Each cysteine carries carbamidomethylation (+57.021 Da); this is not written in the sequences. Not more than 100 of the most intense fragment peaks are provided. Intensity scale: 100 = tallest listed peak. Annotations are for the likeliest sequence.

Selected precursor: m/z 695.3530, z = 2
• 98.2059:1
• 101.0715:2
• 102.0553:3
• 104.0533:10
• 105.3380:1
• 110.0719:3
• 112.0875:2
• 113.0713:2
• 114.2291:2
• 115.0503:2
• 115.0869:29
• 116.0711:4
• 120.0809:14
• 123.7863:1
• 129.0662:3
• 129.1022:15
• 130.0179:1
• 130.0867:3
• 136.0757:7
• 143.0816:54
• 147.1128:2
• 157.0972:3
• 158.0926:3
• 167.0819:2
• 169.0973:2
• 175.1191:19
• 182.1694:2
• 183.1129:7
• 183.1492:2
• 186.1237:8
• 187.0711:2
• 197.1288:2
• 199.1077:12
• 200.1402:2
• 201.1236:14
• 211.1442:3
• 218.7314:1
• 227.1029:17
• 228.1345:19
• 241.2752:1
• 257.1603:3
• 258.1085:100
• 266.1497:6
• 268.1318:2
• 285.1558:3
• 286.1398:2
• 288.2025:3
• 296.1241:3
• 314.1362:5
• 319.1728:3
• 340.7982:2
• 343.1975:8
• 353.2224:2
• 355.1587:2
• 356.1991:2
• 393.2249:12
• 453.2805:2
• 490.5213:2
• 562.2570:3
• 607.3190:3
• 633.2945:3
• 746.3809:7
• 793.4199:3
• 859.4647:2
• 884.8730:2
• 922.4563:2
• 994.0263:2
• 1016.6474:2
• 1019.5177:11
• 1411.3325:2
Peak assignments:
| m/z | ion |
|---|---|
| 175.12 | y1 +R |
| 393.22 | y3 +AF |
| 607.32 | y5 +VD |
| 793.42 | y7 +SV |
| 922.46 | y8 +E |
| 1019.52 | y9 +P |
| 143.08 | b2 +AA |
| 258.11 | b3 +D |
| 158.09 | y1-NH3 |
| 115.09 | a2 |
| 183.15 | internal LP-CO |
| 187.07 | internal AD |
| 199.11 | internal PE-CO |
| 211.14 | internal LP |
| 227.10 | internal PE |
| 286.14 | internal VDA |
| 296.12 | internal PES-H2O |
| 314.14 | internal PES |
| 102.06 | imm(E) |
| 112.09 | imm(R-NH3) |
| 120.08 | imm(F) |
Plausible peptides:
1. AADLPESVVDAFR, very high
Molecular formula: C61H96N16O21; Monoisotopic mass: 1388.6936 Da; Share of listed intensity explained: 63%; Cleavages seen: 8 of 12; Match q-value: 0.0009; Order not fixed by the main ion series: S7-V8, V9-D10, A11-F12
Another precursor seems to contribute: AGVLGMILAGGEGSR, charge 2, m/z 694.37; its peaks: b2 129.07, b3 228.13, y3 319.17, y6 562.26, y7 633.29, y8 746.38, y9 859.46

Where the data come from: The analysed material came from Vibrio anguillarum. The digestion used trypsin. Note that the data were acquired on Q Exactive with HCD fragmentation.